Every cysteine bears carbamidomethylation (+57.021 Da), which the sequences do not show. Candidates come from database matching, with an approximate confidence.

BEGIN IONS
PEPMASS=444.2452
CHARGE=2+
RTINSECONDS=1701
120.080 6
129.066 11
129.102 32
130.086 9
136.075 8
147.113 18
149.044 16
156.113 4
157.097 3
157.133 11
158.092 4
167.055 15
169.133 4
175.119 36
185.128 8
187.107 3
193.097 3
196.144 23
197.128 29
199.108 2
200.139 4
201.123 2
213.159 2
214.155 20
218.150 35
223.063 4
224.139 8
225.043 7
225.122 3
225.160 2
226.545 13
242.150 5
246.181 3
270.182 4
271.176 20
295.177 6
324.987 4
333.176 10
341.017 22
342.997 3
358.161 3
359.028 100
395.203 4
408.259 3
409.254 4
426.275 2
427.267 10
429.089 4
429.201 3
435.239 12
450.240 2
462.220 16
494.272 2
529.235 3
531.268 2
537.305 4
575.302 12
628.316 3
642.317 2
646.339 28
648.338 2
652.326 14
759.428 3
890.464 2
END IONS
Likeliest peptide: QLAIEDAK (70%)
Fragment ions: 129.102 (y1-H2O+), 130.086 (y1-NH3+), 147.113 (y1+), 200.139 (y2-H2O+), 201.123 (y2-NH3+), 214.155 (a2+), 218.150 (y2+), 224.139 (b2-H2O+), 225.122 (b2-NH3+), 242.150 (b2+), 295.177 (b3-H2O+), 333.176 (y3+), 358.161 (int IED), 408.259 (b4-H2O+), 426.275 (b4+), 429.201 (int AIED), 435.239 (precursor-H2O++), 462.220 (y4+), 537.305 (b5-H2O+), 575.302 (y5+), 646.339 (y6+), 652.326 (b6-H2O+), 759.428 (y7+)

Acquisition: Derived from Fervidobacterium changbaicum. Cleaved with trypsin. Instrument used: Orbitrap Exploris 480.